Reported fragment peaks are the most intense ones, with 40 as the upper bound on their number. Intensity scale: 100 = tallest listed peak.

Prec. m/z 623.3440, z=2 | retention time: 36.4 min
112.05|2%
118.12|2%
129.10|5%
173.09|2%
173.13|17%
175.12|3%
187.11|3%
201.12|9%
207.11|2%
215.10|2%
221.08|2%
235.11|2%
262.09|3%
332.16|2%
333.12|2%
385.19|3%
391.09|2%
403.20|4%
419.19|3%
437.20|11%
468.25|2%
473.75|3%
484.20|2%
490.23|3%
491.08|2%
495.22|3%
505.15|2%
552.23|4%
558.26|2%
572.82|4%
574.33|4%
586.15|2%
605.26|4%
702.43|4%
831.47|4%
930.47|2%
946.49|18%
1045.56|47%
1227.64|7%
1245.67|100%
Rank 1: TVVDEKNLTAR (near certain)
From protein: Caspase-5 (CASP5, P51878) | Position in protein: 229-239 | Taxon: Homo sapiens | Order taken from the database: N7-A10
Explained peaks: 173.13 [a2] | 175.12 [y1] | 201.12 [b2] | 385.19 [b7-NH3(2+)] | 473.75 [y8(2+)] | 572.82 [y10(2+)] | 574.33 [y5] | 702.43 [y6] | 831.47 [y7] | 946.49 [y8] | 1045.56 [y9] | 1245.67 [prec]

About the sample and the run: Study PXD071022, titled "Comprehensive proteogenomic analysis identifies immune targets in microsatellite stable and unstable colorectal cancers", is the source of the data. The sample under study is from Homo sapiens. Experimental condition: material: primary tumor tissue (colon); clinical group: colorectal adenocarcinoma; extract: HLA class I peptides (W6/32 immunoprecipitation). Undigested sample; no protease applied. Recorded on Orbitrap Ascend.